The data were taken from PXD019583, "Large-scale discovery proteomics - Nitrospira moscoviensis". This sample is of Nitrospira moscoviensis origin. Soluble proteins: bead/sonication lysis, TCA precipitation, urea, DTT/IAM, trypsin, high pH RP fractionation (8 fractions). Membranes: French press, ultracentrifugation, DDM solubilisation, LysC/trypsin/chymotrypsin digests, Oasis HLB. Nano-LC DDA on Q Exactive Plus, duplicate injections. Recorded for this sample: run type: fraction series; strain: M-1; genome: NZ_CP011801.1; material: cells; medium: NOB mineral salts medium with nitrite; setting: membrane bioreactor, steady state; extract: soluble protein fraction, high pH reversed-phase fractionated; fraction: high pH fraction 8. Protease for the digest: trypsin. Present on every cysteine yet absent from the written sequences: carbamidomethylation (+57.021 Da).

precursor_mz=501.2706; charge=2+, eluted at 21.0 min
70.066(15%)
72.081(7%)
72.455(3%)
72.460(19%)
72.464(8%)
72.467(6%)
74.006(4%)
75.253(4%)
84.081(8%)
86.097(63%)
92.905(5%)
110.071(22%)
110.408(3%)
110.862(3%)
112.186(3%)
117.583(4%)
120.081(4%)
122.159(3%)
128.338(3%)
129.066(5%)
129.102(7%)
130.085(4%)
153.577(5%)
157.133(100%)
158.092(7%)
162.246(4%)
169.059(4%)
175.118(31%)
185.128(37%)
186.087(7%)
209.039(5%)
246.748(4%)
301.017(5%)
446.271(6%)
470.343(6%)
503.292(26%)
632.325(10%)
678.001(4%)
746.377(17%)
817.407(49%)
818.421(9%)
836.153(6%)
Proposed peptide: AIANEGTGLR
Assignment confidence: secure
Modified residues: none; Calculated mass: 1000.5302 Da; Precursor mass error: -3.5 ppm; Share of listed intensity explained: 63%; Bonds covered: 5 of 9; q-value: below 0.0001; Protein match: Proteasome-associated ATPase (arc, A0A0K2GG68); Protein positions: 517-526; Observed mass: 1000.527 Da; Stretches of unproven order: A1-I2, N4-E5, T7-L9
Fragment matches:
70.066(15%) (n/a)
72.081(7%) (n/a)
72.455(3%) (n/a)
72.460(19%) (n/a)
72.464(8%) (n/a)
72.467(6%) (n/a)
74.006(4%) (n/a)
75.253(4%) (n/a)
84.081(8%) (n/a)
86.097(63%) (Imm-L/I)
92.905(5%) (n/a)
110.071(22%) (n/a)
110.408(3%) (n/a)
110.862(3%) (n/a)
112.186(3%) (n/a)
117.583(4%) (n/a)
120.081(4%) (n/a)
122.159(3%) (n/a)
128.338(3%) (n/a)
129.066(5%) (n/a)
129.102(7%) (n/a)
130.085(4%) (n/a)
153.577(5%) (n/a)
157.133(100%) (a2)
158.092(7%) (y1-17)
162.246(4%) (n/a)
169.059(4%) (n/a)
175.118(31%) (y1)
185.128(37%) (b2)
186.087(7%) (int(AN))
209.039(5%) (n/a)
246.748(4%) (n/a)
301.017(5%) (n/a)
446.271(6%) (y4)
470.343(6%) (n/a)
503.292(26%) (y5)
632.325(10%) (n/a)
678.001(4%) (n/a)
746.377(17%) (y7)
817.407(49%) (y8)
818.421(9%) (n/a)
836.153(6%) (n/a)